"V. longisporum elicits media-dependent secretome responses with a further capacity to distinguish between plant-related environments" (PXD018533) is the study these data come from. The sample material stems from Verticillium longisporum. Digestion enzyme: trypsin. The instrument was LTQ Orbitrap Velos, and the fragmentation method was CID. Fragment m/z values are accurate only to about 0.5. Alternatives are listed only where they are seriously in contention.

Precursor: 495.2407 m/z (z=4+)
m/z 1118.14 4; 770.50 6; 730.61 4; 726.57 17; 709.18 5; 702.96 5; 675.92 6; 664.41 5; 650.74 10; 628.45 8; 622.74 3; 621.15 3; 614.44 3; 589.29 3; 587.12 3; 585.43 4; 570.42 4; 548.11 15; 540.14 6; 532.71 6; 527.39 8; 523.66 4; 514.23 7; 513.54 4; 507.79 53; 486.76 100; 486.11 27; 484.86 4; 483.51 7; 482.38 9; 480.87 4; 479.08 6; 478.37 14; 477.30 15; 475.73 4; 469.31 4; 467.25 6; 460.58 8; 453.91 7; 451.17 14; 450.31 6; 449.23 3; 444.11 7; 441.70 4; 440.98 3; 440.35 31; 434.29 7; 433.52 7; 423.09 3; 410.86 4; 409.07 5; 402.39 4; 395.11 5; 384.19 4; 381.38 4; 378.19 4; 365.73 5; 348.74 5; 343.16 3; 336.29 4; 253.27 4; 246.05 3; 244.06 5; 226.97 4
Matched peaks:
m/z 343.16: y3 +APR
m/z 440.35: y4 +P
m/z 527.39: y5 +S
m/z 628.45: y6 +T
m/z 253.27: b2 +HD
m/z 482.38: b8 2+
m/z 675.92: b12 2+
m/z 451.17: b12 3+
m/z 726.57: b13 2+ +T
m/z 548.11: y11-H2O 2+
m/z 507.79: y10 2+ or b14-H2O 3+
Proposed sequence: HDVHDYVPTTGQTSPAPR - secure, 99%
PTMs: none
Formula: C85H128N26O29
Theoretical neutral mass: 1976.9341 Da
Mass error: -0.2 ppm
Intensity explained: 30%
Residues the ladder does not order: H1-D2, V3-P8, T9-Q12, A16-R18